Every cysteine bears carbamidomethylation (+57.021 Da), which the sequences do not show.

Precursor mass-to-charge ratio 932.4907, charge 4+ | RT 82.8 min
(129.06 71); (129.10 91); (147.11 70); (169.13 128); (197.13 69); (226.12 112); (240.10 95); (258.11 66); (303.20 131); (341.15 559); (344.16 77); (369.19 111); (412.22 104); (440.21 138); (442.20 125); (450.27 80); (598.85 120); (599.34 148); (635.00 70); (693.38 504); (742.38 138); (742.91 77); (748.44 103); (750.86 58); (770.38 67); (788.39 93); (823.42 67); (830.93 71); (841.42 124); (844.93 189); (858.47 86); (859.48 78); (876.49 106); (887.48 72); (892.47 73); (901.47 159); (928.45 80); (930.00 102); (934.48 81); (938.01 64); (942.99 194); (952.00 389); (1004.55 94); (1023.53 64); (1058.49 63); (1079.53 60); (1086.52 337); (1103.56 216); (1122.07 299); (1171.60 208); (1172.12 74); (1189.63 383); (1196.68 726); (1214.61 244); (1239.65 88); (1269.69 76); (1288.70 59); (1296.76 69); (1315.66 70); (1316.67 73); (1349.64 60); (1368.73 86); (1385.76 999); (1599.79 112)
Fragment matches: y1 +K (147.11); y3 +GV (303.20); y4 +F (450.27); y7 +GQL (748.44); y8 +Q (876.49); y9 +Q (1004.55); y11 +GQ (1189.63); y12 +V (1288.70); y13 +P (1385.76); y13++ (693.38); y14++ +V (742.91); b3 +RPD (369.19); b8 (770.38); b9 +A (841.42); b10 +S (928.45); b12 +SA (1086.52); b13 +K (1214.61); b16++ +PYT (788.39); b17++ +I (844.93); b18++ +L (901.47); b19++ +T (952.00); b19+++ (635.00); b22++ +PQD (1122.07); b23++ +V (1171.60); b25++ +PV (1269.69); y1-H2O (129.10); y8-NH3 (859.48); y13-NH3 (1368.73); b18-H2O++ (892.47); b19-H2O++ (942.99); int(GA) (129.06); int(VP-CO) (169.13); int(VP) (197.13); int(PQ) (226.12); int(PQD) (341.15); int(PQDV) (440.21); int(TPQD) (442.20)
Hits:
1. RPDGASSVASSAKPYTILTPQDVPVGQQQGQLFGVK	firm
Modifications: none
Molecular formula: C164H264N46O53
Mass error: -1.1 ppm
Explained intensity: 69%
Protein: PSP protein (TGME49_314740, S8G2M6)
Species: Toxoplasma gondii
Order not fixed by the main ion series: R1-D3, G4-V8, S11-A12, P14-T16, P20-D22, G26-Q27, G30-L32, G34-V35

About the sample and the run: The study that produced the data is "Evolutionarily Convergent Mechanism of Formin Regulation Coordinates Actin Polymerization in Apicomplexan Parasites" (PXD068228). In terms of species, the sample is from Toxoplasma gondii ME49. Experimental condition: strain: ME49; extract: in-gel tryptic digest. The proteins had been digested by trypsin. Spectra from Orbitrap Eclipse.